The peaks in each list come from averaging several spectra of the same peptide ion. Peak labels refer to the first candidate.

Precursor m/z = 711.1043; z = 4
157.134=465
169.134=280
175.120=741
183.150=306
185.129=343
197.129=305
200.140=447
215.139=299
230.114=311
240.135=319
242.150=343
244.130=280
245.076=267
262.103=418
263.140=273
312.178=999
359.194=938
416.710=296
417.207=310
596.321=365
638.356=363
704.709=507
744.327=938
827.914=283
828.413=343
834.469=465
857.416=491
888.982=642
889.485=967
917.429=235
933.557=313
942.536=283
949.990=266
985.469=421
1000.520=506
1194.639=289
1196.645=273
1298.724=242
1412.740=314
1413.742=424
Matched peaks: y1 +R at 175.120 | y2 +H at 312.178 | y6 at 744.327 | y7 +I at 857.416 | y8 +Q at 985.469 | b2 +E[Glu->pyro-Glu]K at 240.135 | b15-H2O++ at 827.914 | b15-H2O++ isotope at 828.413
Suggested sequence: E[Glu->pyro-Glu]KPTFVYHFPASQASLAQISTEDHR
How sure: very likely, 90%
Modified residues: cyclisation to pyroglutamate on E1
Theoretical neutral mass: 2840.3882 Da
Cleavages seen: 6 of 24
Source protein: Elongation factor P--(R)-beta-lysine ligase (epmA, P0A8N7)
Location: 207-231
Residues the ladder does not order: E1-K2, P3-A17, S20-D23

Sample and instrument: The sample under study is from Escherichia coli. Fragmentation was done with HCD.